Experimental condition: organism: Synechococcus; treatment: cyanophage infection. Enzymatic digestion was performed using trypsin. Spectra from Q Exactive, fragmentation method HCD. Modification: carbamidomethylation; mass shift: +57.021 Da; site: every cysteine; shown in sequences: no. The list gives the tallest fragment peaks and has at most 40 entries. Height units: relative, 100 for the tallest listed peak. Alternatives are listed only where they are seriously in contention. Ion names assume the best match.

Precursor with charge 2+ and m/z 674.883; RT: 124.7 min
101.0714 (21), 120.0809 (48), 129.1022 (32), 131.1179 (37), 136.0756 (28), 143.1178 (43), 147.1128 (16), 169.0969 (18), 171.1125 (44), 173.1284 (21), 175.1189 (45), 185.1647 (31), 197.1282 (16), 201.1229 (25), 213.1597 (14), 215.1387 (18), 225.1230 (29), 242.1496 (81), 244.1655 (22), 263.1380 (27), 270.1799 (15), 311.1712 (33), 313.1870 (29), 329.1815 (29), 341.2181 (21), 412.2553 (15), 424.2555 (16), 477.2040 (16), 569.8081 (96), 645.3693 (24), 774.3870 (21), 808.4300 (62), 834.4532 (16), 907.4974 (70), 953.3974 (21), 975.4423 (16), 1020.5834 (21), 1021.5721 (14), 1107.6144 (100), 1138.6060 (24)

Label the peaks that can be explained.
175.1189 (y1 +R), 645.3693 (y5), 808.4300 (y6 +Y), 907.4974 (y7 +V), 1020.5834 (y8 +I), 1107.6144 (y9 +S), 242.1496 (b2 +LQ), 329.1815 (b3 +S), 225.1230 (b2-NH3), 311.1712 (b3-H2O), 424.2555 (b4-H2O), 173.1284 (SI-CO internal), 185.1647 (IV-CO internal), 201.1229 (SI internal), 213.1597 (IV internal), 263.1380 (VY internal), 101.0714 (immonium Q), 136.0756 (immonium Y)

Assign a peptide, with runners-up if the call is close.
LQSIVYTQLQR
Confidence: 0.99

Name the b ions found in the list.
b2 and b3.

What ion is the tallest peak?
For m/z 1107.6144, the assignment is y9: the last 9 residues (SIVYTQLQR), charge 1+.

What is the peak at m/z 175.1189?
Identity of m/z 175.1189: y1 - the last residue (R), charge 1+.